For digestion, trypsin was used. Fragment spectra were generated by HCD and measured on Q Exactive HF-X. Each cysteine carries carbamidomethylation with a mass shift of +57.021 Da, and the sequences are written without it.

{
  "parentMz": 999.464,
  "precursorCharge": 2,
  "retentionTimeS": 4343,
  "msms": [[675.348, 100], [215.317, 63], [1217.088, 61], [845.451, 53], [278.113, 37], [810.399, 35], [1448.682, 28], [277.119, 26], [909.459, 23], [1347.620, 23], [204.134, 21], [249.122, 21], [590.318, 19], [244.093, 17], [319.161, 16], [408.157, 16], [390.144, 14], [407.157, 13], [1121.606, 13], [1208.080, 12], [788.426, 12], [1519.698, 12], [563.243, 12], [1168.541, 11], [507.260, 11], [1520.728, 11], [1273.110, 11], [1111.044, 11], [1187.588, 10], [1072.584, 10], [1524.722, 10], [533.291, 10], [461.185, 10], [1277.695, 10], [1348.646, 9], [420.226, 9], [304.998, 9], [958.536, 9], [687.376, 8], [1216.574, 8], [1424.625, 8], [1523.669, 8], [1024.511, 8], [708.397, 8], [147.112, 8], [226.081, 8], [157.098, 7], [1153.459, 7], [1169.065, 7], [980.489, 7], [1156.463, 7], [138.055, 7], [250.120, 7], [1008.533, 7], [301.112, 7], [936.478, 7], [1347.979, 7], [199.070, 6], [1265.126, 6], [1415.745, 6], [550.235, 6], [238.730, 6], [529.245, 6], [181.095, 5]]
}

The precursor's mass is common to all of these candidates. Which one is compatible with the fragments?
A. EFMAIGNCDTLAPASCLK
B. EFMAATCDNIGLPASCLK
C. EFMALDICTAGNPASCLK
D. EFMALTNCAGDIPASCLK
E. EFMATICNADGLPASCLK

Answer B: EFMAATCDNIGLPASCLK. Count the b and y ions that match: 7 for A, 16 for B, 7 for C, 8 for D and 10 for E.

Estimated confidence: confident
Fragment matches: y6 (675.35) | y8 (845.45) | y13 (1448.68) | b2 (277.12) | y12 (1347.62) | a2 (249.12) | b3 (408.16) | b3-H2O (390.14) | y7 (788.43) | y14 (1519.70) | y4 (507.26) | y11 (1187.59) | y10 (1072.58) | b4-H2O (461.19) | y3 (420.23) | y9 (958.54) | y1 (147.11) | b10 (1153.46) | b5 (550.24) | int(PASCL) (529.25)